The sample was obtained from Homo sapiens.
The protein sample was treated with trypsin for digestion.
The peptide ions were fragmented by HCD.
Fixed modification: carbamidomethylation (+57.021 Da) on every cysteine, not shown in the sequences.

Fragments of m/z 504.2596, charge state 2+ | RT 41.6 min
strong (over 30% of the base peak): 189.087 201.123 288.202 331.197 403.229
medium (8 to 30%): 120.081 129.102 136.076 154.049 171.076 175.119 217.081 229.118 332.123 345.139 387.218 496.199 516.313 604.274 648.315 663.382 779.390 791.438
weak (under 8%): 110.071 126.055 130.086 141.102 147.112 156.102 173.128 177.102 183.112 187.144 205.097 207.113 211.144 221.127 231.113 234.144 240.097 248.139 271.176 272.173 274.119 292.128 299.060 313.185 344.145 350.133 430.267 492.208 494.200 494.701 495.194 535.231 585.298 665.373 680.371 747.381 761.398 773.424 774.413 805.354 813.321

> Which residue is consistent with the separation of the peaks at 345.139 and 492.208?
The gap equals 147.069 and corresponds to phenylalanine (F), which has a residue mass of 147.068.

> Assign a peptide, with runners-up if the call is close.
SEQFIN(deam)LR
Estimated confidence: 99%

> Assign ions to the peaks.
288.20 y2
201.12 int. IN(deam)-CO
189.09 a2
403.23 y3
663.38 y5
791.44 y6
217.08 b2
120.08 F immonium
175.12 y1
516.31 y4
345.14 b3
229.12 int. IN(deam)
774.41 y6-NH3
492.21 b4
271.18 y2-NH3

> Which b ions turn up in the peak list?
b2, b3 and b4.

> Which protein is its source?
Calpain-1 catalytic subunit (CAPN1, P07384), residues 474 to 481.

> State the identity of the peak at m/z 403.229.
Assignment for m/z 403.229: y3, i.e. the last 3 residues (NLR), charge 1+.

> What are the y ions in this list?
y1, y2, y3, y4, y5 and y6.